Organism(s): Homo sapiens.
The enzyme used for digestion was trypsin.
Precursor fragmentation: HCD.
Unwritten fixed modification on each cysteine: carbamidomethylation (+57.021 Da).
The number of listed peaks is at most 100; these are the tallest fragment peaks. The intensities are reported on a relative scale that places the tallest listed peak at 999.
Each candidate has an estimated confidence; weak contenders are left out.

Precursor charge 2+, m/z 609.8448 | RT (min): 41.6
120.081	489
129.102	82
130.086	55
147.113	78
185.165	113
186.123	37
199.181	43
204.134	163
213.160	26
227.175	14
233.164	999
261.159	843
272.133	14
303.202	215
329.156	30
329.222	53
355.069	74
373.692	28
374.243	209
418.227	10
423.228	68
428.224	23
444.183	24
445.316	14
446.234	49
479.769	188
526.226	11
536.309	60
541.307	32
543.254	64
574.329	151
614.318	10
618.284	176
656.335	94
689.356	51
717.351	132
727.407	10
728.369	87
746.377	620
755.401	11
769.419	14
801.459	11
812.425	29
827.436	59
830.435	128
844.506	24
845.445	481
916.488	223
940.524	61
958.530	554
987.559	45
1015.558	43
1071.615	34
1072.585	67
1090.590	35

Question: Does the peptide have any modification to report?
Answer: No modification to report.

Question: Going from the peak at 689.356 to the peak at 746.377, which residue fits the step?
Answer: Subtraction gives 57.021, which matches the residue mass of glycine (G) (57.021).

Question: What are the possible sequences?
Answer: FLLVGDRDVGK
Match confidence: high, 99%

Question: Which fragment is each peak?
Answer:
120.081,F immonium
129.102,y1-H2O
130.086,y1-NH3
147.113,y1
185.165,internal-LV-CO
186.123,y2-H2O
199.181,internal-LL-CO
204.134,y2
213.160,internal-LV
227.175,internal-LL
233.164,a2
261.159,b2
272.133,internal-DR
303.202,y3
329.156,internal-GDR
373.692,y7²⁺
374.243,b3
418.227,y4
423.228,y8²⁺
428.224,internal-VGDR
444.183,internal-GDRD
479.769,y9²⁺
536.309,y10²⁺
574.329,y5
689.356,y6
728.369,y7-H2O
746.377,y7
801.459,b7
827.436,y8-H2O
845.445,y8
916.488,b8
940.524,y9-H2O
958.530,y9
987.559,a9
1015.558,b9
1071.615,y10
1072.585,b10